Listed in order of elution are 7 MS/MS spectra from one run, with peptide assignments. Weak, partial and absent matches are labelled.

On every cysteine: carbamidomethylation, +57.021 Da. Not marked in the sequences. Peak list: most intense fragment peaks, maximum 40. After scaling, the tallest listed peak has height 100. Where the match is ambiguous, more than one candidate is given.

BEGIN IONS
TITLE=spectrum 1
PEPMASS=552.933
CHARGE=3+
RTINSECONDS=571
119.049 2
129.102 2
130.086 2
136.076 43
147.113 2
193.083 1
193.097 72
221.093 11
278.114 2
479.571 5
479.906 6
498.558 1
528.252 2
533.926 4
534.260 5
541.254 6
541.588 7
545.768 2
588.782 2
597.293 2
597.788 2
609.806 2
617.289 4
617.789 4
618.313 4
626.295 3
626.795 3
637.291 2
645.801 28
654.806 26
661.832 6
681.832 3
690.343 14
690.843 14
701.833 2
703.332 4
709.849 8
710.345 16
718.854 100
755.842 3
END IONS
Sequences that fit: {"GYGGSQGGGRGR[+28.0313]GGYDK": 0.15, "GYGGSQGGGR[+28.0313]GRGGYDK": 0.15}
Assignments under the best match:
- y15^2, 718.854
- a2, 193.097
- imm(Y), 136.076
- y15-17^2, 710.345
- y14^2 13C, 690.843
- y14^2, 690.343
- b2, 221.093
- y15-18^2, 709.849
- y13^2, 661.832
- y15^3 13C, 479.906
- y15^3, 479.571
- y16^3 13C, 534.260
- y12^2, 618.313
- y16^3, 533.926
- b16^2, 755.842
- y14-17^2, 681.832
- b3, 278.114
- y1-18, 129.102
- y12-17^2, 609.806
- y1-17, 130.086
- y1, 147.113
- y11-17^2, 545.768

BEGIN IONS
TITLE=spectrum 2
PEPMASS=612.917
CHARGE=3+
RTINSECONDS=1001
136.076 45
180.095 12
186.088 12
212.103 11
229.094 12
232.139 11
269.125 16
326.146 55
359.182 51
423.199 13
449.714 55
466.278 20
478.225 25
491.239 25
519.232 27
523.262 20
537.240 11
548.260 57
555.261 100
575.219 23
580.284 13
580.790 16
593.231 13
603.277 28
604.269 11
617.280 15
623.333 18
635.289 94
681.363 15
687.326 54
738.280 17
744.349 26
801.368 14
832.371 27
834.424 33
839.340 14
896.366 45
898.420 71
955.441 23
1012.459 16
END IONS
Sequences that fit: {"GGGGSGGYYGQGGM[+15.9949]SGGGW[+15.9949]R": 0.35}
Assignments:
- y6, 635.289
- y5, 548.260
- y2-18, 359.182
- y9, 896.366
- imm(Y), 136.076
- y9-64, 832.371
- y4, 491.239
- b8-18, 575.219
- b9-18, 738.280
- y6-18, 617.280
- y8, 839.340
- b8, 593.231
- b4, 229.094

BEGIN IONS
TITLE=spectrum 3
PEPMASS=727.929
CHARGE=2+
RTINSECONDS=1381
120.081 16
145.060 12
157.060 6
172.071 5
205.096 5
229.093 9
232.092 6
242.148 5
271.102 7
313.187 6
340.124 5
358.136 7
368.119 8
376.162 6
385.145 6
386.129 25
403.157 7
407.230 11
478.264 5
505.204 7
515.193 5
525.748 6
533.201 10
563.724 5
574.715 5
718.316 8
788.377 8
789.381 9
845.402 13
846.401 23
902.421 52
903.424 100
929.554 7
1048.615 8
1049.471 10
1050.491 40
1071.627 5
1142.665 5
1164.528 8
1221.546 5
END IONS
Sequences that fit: {"AAVAAAAPR[+28.0313]AVAPYK": 0.35}
Assignments:
- y3, 407.230
- b12, 1048.615
- y8, 929.554
- b4, 313.187
- y10, 1071.627
- y11, 1142.665
- b3, 242.148
- y4, 478.264

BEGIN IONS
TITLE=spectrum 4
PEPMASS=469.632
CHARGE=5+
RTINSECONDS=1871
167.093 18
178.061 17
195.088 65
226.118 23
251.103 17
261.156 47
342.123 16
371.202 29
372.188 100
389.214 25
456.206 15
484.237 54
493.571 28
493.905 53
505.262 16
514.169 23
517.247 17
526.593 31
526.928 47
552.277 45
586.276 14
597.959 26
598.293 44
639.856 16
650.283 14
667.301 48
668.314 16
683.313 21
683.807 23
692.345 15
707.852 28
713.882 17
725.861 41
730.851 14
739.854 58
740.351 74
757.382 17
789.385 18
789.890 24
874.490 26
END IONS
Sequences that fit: {"GHM[+15.9949]GDFGSIHRPGIVVDYQNK isolated at M+1": 0.98}
Assignments:
- y3-17, 372.188
- b14^2 13C, 740.351
- b2, 195.088
- b14^2, 739.854
- b14^3 13C, 493.905
- y5, 667.301
- b15^3 13C, 526.928
- y2, 261.156
- y4, 552.277
- b17^3 13C, 598.293
- b15^3, 526.593
- y3-18, 371.202
- b14^3, 493.571
- b17^3, 597.959
- y3, 389.214
- b15^2 13C, 789.890
- b5, 514.169
- b13^2, 683.313
- a2, 167.093
- b15^2, 789.385
- b3, 342.123
- b14-18^2, 730.851
- y5-17, 650.283

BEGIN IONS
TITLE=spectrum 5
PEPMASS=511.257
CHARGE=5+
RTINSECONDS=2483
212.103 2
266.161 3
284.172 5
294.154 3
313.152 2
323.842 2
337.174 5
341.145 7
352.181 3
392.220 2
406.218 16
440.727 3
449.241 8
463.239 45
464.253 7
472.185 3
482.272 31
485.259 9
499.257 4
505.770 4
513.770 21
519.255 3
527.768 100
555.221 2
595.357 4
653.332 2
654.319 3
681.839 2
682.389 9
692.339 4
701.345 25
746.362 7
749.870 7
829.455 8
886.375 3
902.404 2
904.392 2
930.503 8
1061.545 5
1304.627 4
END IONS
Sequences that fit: {"GRGR[+28.0313]GQGNWGPPGGEMTFSIPTHK": 0.40, "GR[+28.0313]GRGQGNWGPPGGEMTFSIPTHK": 0.40}
Assignments under the best match:
- b10^2, 527.768
- y4, 482.272
- y13^2, 701.345
- b8^2, 406.218
- y6, 682.389
- y8, 930.503
- int TFSI, 449.241
- y7, 829.455
- int PGGE, 341.145
- y14^2, 749.870
- b15^2, 746.362
- y2, 284.172
- y9, 1061.545
- y13-18^2, 692.339
- y12, 1304.627
- y5, 595.357
- b9^2, 499.257
- int PGGEM, 472.185
- y2-18, 266.161
- b10^3, 352.181
- y15^3, 519.255
- int PGG, 212.103
- b13^2, 653.332
- b14^2, 681.839

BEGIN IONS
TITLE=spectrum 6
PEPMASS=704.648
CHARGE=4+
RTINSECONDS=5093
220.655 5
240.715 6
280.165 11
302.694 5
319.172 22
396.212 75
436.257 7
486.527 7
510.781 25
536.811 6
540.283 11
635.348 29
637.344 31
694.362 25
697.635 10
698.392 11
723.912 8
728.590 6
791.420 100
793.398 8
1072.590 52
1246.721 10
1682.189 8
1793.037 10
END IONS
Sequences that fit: {"AGAPPAAVPIINM[+15.9949]ILPTVPALPGPGPGPGR isolated at M+1": 0.55}
Assignments:
- y9, 791.420
- y9^2, 396.212
- y12, 1072.590
- y7, 637.344
- b8, 635.348
- y8, 694.362
- y7^2, 319.172
- y6, 540.283
- int PIINM[+15.9949]I, 698.392
- int PPAAV, 436.257

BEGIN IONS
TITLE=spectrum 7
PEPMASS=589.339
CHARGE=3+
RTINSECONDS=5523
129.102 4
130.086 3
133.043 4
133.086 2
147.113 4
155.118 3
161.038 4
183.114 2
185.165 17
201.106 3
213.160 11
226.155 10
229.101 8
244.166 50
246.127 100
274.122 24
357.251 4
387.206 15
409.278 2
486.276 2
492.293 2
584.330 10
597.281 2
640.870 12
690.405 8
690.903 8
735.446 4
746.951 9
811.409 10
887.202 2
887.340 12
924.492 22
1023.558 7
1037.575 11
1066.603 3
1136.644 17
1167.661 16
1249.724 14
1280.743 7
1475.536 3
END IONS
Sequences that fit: {"CILVITW[+31.9898]IQHLIPK": 0.85}
Assignments:
- a2, 246.127
- y2, 244.166
- b2, 274.122
- int LV-28, 185.165
- y9, 1167.661
- b3, 387.206
- y10^2, 640.870
- int LV, 213.160
- y9^2, 584.330
- y2-18, 226.155
- y12^2, 746.951
- y11^2 13C, 690.903
- y11^2, 690.405
- y10, 1280.743
- y3, 357.251
- y1-18, 129.102
- a1, 133.043
- y6, 735.446
- y1, 147.113
- y1-17, 130.086
- y8, 1066.603
- b4, 486.276
- int IQHL, 492.293
- int W[+31.9898]IQH, 597.281

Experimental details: Sample source (organism): Homo sapiens. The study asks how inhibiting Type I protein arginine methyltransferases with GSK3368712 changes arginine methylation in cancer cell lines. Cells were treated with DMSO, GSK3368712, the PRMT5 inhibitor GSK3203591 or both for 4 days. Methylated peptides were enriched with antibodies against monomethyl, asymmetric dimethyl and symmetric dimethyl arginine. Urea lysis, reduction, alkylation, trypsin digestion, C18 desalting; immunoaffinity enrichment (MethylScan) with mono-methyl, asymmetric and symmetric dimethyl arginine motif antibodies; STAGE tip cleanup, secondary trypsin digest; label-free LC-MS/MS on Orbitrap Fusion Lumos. Protein digestion was performed with trypsin. Fragmentation | HCD.